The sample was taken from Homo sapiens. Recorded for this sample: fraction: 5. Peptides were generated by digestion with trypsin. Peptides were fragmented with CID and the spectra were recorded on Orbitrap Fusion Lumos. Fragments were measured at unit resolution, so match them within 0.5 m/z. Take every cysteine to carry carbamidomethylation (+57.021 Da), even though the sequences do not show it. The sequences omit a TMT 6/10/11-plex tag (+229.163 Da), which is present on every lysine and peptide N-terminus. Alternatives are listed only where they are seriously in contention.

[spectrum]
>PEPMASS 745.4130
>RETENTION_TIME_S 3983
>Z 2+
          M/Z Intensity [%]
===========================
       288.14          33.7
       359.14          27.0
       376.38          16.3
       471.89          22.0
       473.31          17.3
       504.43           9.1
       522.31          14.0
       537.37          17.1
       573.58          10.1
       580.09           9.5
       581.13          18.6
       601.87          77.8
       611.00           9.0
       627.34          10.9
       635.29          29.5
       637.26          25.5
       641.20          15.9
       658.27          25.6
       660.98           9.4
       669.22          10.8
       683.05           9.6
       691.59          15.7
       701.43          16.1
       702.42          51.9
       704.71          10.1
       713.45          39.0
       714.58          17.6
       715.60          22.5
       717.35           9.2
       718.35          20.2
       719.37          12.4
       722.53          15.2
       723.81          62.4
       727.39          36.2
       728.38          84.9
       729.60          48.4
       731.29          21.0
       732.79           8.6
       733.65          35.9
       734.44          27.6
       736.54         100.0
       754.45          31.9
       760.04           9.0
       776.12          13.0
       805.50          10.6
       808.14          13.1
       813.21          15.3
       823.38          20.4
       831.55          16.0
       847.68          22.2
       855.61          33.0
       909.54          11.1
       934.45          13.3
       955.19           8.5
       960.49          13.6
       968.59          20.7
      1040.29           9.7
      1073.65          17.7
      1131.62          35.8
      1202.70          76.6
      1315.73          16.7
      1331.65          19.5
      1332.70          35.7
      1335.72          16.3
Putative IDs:
- EYLTSHLEIR (very strong, 99%)
Mass error: -1.7 ppm
Share of listed intensity explained: 32%
From protein: Nck-associated protein 1 (NCKAP1, Q9Y2A7)
Taxon: Homo sapiens
Observed mass: 1488.811 Da
Order taken from the database: none
Peak annotations: [(288.14, "y2 +IR"), (754.45, "y6"), (855.61, "y7 +T"), (968.59, "y8 +L"), (1131.62, "y9 +Y"), (359.14, "b1 +E"), (522.31, "b2 +Y"), (635.29, "b3 +L"), (823.38, "b5 +TS"), (960.49, "b6 +H"), (1073.65, "b7 +L"), (1202.70, "b8 +E"), (601.87, "b8 2+"), (1315.73, "b9 +I"), (504.43, "b2-H2O"), (718.35, "b4-H2O"), (805.50, "b5-H2O"), (719.37, "b4-H2O iso1")]